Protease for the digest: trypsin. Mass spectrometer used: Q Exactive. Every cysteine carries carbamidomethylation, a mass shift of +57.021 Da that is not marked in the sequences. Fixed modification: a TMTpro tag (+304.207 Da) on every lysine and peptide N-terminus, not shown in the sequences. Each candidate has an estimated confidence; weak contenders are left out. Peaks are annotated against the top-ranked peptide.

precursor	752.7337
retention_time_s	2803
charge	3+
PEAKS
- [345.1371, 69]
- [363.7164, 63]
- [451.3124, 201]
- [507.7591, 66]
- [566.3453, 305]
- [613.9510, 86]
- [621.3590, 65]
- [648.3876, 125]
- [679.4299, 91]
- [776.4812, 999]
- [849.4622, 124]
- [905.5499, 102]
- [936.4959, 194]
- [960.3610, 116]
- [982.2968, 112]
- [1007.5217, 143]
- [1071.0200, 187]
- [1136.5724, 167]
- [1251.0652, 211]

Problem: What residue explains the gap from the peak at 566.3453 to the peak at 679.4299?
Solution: The spacing of 113.0846 matches leucine or isoleucine (L/I), whose residue mass is 113.0841.

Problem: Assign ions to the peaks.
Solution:
566.3453 → y2
679.4299 → y3
776.4812 → y4
648.3876 → b3
849.4622 → b5
936.4959 → b6
1007.5217 → b7
1136.5724 → b8
345.1371 → int. SEQ

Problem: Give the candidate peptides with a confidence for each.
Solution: TELNSSAESEQPLDK, probability 99%

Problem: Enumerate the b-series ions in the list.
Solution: b3, b5, b6, b7 and b8.

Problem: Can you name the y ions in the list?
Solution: y2, y3 and y4.